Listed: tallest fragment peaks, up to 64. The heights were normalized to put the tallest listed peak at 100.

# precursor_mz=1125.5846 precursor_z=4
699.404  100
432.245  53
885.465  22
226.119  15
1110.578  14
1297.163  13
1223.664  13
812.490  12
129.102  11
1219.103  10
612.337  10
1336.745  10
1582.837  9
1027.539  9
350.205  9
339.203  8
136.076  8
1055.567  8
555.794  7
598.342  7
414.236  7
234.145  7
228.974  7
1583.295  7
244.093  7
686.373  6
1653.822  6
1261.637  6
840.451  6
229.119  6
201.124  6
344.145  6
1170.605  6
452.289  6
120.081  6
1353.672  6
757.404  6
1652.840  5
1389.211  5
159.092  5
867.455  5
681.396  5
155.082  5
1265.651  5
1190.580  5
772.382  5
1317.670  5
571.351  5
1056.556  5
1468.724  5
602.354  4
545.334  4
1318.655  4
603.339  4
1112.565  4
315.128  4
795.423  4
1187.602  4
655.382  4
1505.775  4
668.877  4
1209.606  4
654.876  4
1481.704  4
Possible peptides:
  LKESIDAGAPQLIVEDLWDLLQYHVATYFDNEIPGLPTSK (90%)
PTMs: none | Theoretical neutral mass: 4498.2948 Da | Precursor error: +3.2 ppm | Bond coverage: 18 of 39 | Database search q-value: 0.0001 | Stretches of unproven order: L1-I5, G8-A9, P10-Q11, V14-D16, L17-V25, A26-Y28, N31-E32, P37-T38, S39-K40
Peak labels:
m/z 120.081: imm(F)
m/z 129.102: y1-H2O
m/z 136.076: imm(Y)
m/z 155.082: int. PG
m/z 159.092: y3-H2O^2
m/z 201.124: int. SI
m/z 226.119: int. PQ
m/z 229.119: int. ID
m/z 234.145: y2
m/z 244.093: int. NE
m/z 315.128: int. DAGA
m/z 339.203: int. PQL
m/z 344.145: int. VED
m/z 350.205: y7^2
m/z 414.236: y4-H2O
m/z 432.245: y4
m/z 452.289: int. PQLI
m/z 545.334: y5
m/z 555.794: b11^2
m/z 571.351: b5
m/z 602.354: y6
m/z 603.339: b12-H2O^2
m/z 612.337: b12^2
m/z 668.877: b13^2
m/z 681.396: y7-H2O
m/z 686.373: b6
m/z 699.404: y7
m/z 757.404: b7
m/z 812.490: y8
m/z 840.451: b16^2
m/z 867.455: b9-H2O
m/z 885.465: b9
m/z 1055.567: y10
m/z 1110.578: b11
m/z 1170.605: y11
m/z 1223.664: b12
m/z 1317.670: y12
m/z 1336.745: b13
m/z 1582.837: b28-H2O^2
m/z 1583.295: b28-NH3^2
m/z 1652.840: y15

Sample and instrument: Sample details: organism: Metallosphaera javensis; material: whole cells; treatment: none (host monoculture). Digestion: trypsin. The mass spectrometer used was Orbitrap Exploris 480, with HCD as the fragmentation method.